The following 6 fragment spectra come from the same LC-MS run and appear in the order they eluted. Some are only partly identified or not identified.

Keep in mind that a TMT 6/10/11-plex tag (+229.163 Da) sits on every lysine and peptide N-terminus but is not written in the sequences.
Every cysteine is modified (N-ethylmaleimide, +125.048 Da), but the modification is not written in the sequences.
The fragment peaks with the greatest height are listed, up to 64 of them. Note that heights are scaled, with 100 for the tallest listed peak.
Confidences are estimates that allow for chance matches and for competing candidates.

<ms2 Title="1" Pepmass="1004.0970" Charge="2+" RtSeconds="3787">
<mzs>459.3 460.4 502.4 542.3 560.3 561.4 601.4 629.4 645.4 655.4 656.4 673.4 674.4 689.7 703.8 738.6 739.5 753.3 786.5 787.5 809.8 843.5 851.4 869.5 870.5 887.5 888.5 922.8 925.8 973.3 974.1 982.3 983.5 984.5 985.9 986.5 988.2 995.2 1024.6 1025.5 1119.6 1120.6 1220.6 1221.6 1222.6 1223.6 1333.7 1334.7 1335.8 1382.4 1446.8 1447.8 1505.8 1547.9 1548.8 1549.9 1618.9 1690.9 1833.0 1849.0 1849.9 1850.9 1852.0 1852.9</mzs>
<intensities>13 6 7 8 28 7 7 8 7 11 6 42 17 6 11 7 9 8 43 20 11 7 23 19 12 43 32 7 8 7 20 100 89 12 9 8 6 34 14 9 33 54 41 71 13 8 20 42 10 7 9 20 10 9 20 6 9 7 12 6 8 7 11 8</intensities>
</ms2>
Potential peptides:
* SAATLITHPFHVITLR selected as M+1 99%
Assigned peaks: 502.4 (y4), 601.4 (y5), 738.6 (y6), 1119.6 (y9), 1220.6 (y10), 1333.7 (y11), 1446.8 (y12), 1547.9 (y13), 1618.9 (y14), 459.3 (b3), 560.3 (b4), 673.4 (b5), 786.5 (b6), 887.5 (b7), 1024.6 (b8), 542.3 (b4-H2O), 655.4 (b5-H2O), 869.5 (b7-H2O), 645.4 (a5), 1690.9 (a14), 561.4 (b4 13C), 656.4 (b5-H2O 13C), 674.4 (b5 13C), 787.5 (b6 13C), 870.5 (b7-H2O 13C), 888.5 (b7 13C), 1025.5 (b8 13C)

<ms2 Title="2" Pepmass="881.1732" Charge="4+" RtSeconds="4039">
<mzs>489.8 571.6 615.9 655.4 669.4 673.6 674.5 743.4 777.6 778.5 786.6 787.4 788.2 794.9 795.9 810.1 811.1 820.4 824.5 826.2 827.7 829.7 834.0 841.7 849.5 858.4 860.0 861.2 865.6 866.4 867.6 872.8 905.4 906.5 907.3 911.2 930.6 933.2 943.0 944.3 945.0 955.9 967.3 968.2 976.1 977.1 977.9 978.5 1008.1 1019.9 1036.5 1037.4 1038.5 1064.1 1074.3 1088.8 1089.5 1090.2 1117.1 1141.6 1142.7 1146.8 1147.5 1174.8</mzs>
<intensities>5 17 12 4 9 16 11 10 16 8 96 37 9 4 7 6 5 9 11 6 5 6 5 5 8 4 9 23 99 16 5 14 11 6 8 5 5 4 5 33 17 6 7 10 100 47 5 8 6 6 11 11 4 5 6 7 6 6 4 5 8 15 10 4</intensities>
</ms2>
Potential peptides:
* YKVEYPVM(ox)YSTDPEN(deam)GHMFNCIQR 85%
Assigned peaks: 905.4 (y6), 1036.5 (y7), 615.9 (y9++), 673.6 (y10++), 786.6 (y12++), 1142.7 (y18++), 849.5 (b3), 978.5 (b4), 1141.6 (b5), 571.6 (b5++), 669.4 (b7++), 743.4 (b8++), 824.5 (b9++), 976.1 (b12++), 1146.8 (b15++), 777.6 (y12-H2O++), 906.5 (y6 13C)

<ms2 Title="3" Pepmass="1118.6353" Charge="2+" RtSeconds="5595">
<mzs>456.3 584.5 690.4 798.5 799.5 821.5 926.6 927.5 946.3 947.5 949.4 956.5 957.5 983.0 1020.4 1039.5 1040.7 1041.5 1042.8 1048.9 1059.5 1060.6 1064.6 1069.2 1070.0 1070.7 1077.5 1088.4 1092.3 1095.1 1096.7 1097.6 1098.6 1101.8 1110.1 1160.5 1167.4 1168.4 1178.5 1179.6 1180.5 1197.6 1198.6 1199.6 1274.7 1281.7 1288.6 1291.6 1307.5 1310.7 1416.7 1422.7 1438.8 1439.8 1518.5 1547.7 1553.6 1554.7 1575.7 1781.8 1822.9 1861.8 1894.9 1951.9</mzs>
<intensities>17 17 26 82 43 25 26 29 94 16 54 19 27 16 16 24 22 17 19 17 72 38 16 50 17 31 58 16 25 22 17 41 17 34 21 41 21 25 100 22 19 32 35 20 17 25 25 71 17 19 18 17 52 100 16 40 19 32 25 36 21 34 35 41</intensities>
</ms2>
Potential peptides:
* IIGAVDQIQLTQAQLEE(-h2o)R 35%
* IIGAVDQIQLTQAQLE(-h2o)ER 30%
* IIGAVDQIQLT(-h2o)QAQLEER 20%
Same sequence; the site is what is uncertain.
Assigned peaks for the leading candidate: 956.5 (y8), 1197.6 (y10), 1310.7 (y11), 1438.8 (y12), 1553.6 (y13), 456.3 (b2), 584.5 (b4), 798.5 (b6), 926.6 (b7), 1039.5 (b8), 799.5 (b6 13C)

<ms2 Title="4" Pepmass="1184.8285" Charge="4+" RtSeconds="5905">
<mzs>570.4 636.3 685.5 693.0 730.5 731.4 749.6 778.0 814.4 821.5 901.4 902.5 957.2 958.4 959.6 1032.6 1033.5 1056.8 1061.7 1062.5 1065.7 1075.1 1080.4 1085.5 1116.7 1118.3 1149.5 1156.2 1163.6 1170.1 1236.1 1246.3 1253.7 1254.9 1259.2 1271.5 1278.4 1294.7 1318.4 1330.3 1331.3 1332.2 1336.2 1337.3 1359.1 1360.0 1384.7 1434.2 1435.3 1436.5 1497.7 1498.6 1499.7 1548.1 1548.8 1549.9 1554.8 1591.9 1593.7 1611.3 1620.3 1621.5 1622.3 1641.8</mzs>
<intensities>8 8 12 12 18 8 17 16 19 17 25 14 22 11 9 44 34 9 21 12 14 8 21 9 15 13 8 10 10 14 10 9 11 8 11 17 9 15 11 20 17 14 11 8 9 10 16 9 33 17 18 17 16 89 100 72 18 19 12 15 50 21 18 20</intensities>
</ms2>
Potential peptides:
* IQVDESPSADLLGSPEPLATQQPQEEEEHCASSM(ox)PWAK selected as M+2 85%
* IQVDESPSADLLGSPEPLATQQP(ox)QEEEEHCASSMPWAK selected as M+2 5%
Same sequence; the site is what is uncertain.
Assigned peaks for the leading candidate: 730.5 (y4), 1434.2 (y22++), 570.4 (b3), 685.5 (b4), 814.4 (b5), 901.4 (b6), 1085.5 (b8), 1271.5 (b10), 1384.7 (b11), 1497.7 (b12), 1554.8 (b13), 1641.8 (b14), 1075.1 (b19++), 1253.7 (b22++), 731.4 (y4 13C), 902.5 (b6 13C)

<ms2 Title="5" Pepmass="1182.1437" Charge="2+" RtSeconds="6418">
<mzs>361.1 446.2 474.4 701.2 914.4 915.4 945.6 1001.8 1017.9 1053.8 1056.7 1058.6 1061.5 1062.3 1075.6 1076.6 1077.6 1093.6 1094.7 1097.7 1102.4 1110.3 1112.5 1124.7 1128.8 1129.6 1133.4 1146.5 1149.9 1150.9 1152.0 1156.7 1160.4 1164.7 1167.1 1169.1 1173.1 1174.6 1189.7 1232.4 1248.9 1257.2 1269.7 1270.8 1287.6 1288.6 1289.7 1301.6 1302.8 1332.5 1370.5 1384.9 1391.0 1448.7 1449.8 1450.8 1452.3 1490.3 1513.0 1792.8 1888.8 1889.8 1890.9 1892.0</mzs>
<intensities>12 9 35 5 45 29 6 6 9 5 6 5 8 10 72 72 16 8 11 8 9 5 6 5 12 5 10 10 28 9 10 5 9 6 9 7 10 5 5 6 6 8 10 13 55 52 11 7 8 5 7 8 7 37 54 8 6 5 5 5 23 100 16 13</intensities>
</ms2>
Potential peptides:
* MIPCDFLIPVQTQHPIR selected as M+1 90%
* MIPCDFLIPVQTQ(deam)HPIR 5%
* MIPCDFLIPVQ(deam)TQHPIR 5%
The 1 Da shift has two readings: isotope or deamidation.
Assigned peaks for the leading candidate: 1075.6 (y9), 1301.6 (y11), 1448.7 (y12), 1888.8 (y15), 361.1 (b1), 474.4 (b2), 914.4 (b5), 1061.5 (b6), 1174.6 (b7), 1287.6 (b8), 1094.7 (b16++), 1058.6 (y9-NH3), 1156.7 (b7-H2O), 1269.7 (b8-H2O), 446.2 (a2), 1146.5 (a7), 915.4 (b5 13C), 1288.6 (b8 13C)

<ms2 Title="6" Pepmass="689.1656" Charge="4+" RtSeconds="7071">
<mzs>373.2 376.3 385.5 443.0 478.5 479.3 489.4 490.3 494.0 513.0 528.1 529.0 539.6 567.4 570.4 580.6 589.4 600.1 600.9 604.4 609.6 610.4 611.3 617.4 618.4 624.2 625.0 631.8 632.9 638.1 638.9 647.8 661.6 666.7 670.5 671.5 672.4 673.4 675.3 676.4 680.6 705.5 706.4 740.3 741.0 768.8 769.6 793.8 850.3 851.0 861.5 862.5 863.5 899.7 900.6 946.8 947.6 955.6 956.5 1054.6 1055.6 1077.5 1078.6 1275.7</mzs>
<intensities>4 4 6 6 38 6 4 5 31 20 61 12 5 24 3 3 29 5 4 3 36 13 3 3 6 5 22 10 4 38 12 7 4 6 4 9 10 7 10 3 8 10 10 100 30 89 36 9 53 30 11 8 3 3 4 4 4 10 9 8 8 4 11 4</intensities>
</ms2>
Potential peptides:
* VVELVDAVYGPYKPFQLK selected as M+1 95%
Assigned peaks: 376.3 (y1), 489.4 (y2), 617.4 (y3), 861.5 (y5), 740.3 (y8++), 768.8 (y9++), 513.0 (y9+++), 850.3 (y10++), 567.4 (y10+++), 899.7 (y11++), 670.5 (b4), 955.6 (b7), 478.5 (b7++), 1054.6 (b8), 528.1 (b8++), 609.6 (b9++), 638.1 (b10++), 946.8 (b13++)

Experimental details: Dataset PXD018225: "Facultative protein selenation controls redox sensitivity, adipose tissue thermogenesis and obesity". Derived from Mus musculus. The study developed a mass spectrometric method to detect selenium incorporated into proteins in place of sulfur, focusing on thermogenic adipose tissue in mice. It examined facultative selenocysteine incorporation at cysteine sites such as UCP1 C253 and the effect of dietary selenium supplementation. The digest was prepared with trypsin. Run on LTQ Orbitrap Velos, fragmented with CID. Low-resolution MS/MS; allow 0.5 m/z on fragment masses.